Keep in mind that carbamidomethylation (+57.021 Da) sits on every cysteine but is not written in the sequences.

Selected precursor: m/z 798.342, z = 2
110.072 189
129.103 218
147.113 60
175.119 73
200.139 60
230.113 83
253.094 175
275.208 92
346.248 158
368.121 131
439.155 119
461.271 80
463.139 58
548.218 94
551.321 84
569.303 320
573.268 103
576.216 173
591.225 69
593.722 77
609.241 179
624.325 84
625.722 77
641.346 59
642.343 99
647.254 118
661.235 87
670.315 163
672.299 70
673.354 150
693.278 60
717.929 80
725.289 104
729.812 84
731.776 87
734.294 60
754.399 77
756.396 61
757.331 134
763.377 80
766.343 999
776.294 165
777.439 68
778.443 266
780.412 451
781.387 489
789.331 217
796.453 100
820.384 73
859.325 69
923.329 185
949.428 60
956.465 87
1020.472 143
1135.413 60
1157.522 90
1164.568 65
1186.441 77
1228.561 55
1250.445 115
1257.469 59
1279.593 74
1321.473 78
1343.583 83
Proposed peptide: HDDAHAEM[Oxidation]PDDAKK
Chance of being right: 99%
From protein: Nucleosome assembly protein 1-like 5 (NAP1L5, Q96NT1); Position in protein: 169-182; Stretches of unproven order: P9-D10
Assigned peaks:
mz,ion
147.113,y1
275.208,y2
346.248,y3
461.271,y4
673.354,y6
820.384,y7
949.428,y8
1020.472,y9
1157.522,y10
1228.561,y11
1343.583,y12
672.299,y12^2
729.812,y13^2
253.094,b2
368.121,b3
439.155,b4
576.216,b5
647.254,b6
776.294,b7
923.329,b8
1135.413,b10
1250.445,b11
625.722,b11^2
1321.473,b12
661.235,b12^2
725.289,b13^2
129.103,y1-H2O
956.465,y9-CH4SO
1164.568,y11-CH4SO
1279.593,y12-CH4SO
1186.441,b11-CH4SO
1257.469,b12-CH4SO
548.218,a5
766.343,parent-CH4SO^2
789.331,parent-H2O^2
110.072,imm(H)

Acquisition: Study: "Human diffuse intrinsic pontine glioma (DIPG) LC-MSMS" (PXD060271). The material is from Homo sapiens. Cleavage enzyme: trypsin. Precursors were fragmented using HCD; instrument: Q Exactive HF.